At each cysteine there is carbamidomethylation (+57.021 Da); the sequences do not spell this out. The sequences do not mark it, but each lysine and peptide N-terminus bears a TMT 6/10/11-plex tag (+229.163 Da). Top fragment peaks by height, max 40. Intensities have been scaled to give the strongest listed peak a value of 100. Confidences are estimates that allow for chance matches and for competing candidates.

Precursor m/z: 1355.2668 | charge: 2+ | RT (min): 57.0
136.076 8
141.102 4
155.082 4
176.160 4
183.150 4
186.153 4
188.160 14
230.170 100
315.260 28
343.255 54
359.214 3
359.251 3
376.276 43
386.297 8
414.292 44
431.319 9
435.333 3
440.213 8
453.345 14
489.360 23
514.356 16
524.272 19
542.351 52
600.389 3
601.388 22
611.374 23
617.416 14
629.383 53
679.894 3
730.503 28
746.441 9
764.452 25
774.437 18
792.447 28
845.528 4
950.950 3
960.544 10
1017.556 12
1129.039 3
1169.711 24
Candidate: LAQSYPAGPPTLDPINDLQLK
Conf.: firm, 99%
Modified residues: only the fixed ones | Chemical formula: C118[13C]8H203N27[15N]2O36 | Error: +1.3 ppm | Matched intensity: 90% | Order not shown by the fragments: P6-A7, P9-D13, P14-N16
Labelled peaks:
imm(Y) 136.076
internal GP 155.082
whole tag 230.170
a1 315.260
b1 343.255
y1-NH3 359.251
y1 376.276
a2 386.297
b2 414.292
internal DPIN 440.213
y2 489.360
a3 514.356
internal PPTLD 524.272
b3 542.351
y3-NH3 600.389
a4 601.388
b4-H2O 611.374
y3 617.416
b4 629.383
y4 730.503
a5 764.452
b5-H2O 774.437
b5 792.447
y5 845.528
b7 960.544
b8 1017.556
y8 1169.711

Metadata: Source organism: Mus musculus. Proteins were subjected to digestion with trypsin. Spectra were recorded on Q Exactive using HCD fragmentation.